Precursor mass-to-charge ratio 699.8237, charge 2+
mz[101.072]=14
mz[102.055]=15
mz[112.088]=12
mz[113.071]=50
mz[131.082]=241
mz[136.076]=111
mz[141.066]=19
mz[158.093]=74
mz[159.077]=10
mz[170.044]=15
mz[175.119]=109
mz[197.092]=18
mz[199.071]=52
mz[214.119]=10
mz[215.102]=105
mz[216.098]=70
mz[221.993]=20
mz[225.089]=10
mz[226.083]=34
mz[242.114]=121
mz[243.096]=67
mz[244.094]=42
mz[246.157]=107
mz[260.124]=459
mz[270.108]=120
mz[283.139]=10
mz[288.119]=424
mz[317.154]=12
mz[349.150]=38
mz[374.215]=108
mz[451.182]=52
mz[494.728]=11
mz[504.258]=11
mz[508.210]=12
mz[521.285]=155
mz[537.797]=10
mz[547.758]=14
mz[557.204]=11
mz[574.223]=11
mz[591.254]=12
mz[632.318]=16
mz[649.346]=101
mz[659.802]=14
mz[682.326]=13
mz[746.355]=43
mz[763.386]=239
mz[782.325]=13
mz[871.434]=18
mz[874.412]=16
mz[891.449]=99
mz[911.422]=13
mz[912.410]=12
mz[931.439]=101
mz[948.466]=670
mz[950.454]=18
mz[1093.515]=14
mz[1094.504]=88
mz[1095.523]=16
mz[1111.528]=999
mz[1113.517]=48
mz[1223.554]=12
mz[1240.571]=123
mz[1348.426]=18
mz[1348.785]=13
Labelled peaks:
| m/z | ion |
|---|---|
| 101.072 | imm(Q) |
| 102.055 | imm(E) |
| 112.088 | imm(R-NH3) |
| 131.082 | a1 |
| 136.076 | imm(Y) |
| 158.093 | y1-NH3 |
| 159.077 | b1 |
| 175.119 | y1 |
| 246.157 | y2 |
| 260.124 | a2 |
| 270.108 | b2-H2O |
| 288.119 | b2 |
| 349.150 | YGQ internal |
| 374.215 | y3 |
| 451.182 | b3 |
| 504.258 | y4-NH3 |
| 508.210 | b4 |
| 521.285 | y4 |
| 547.758 | y9-NH3(2+) |
| 632.318 | y5-NH3 |
| 649.346 | y5 |
| 746.355 | y6-NH3 |
| 763.386 | y6 |
| 874.412 | y7-NH3 |
| 891.449 | y7 |
| 931.439 | y8-NH3 |
| 948.466 | y8 |
| 1094.504 | y9-NH3 |
| 1111.528 | y9 |
| 1223.554 | y10-NH3 |
| 1240.571 | y10 |
Possible sequences: {"[+57.0215]-TEYGQNQFQAR": "85%"}
Modifications: carbamidomethylation on the N-terminus | Formula: C59H87N19O21 | Monoisotopic mass: 1397.6324 Da | Share of listed intensity explained: 83% | Bonds covered: 10 of 10

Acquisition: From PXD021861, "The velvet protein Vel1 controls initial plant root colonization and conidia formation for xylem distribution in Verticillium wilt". The specimen is from Verticillium dahliae JR2. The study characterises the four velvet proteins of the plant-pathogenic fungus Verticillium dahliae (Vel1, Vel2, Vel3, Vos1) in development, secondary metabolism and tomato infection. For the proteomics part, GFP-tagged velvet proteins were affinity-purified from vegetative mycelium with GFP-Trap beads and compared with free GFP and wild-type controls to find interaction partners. The sample: strain: JR2; material: mycelium; medium: potato dextrose medium; time: 72 h growth; extract: GFP-Trap affinity pull-down. Enzyme used for proteolysis: trypsin. Instrument for these spectra: Q Exactive HF. Where isotope peaks gave a fragment's charge, it was converted to its singly charged m/z.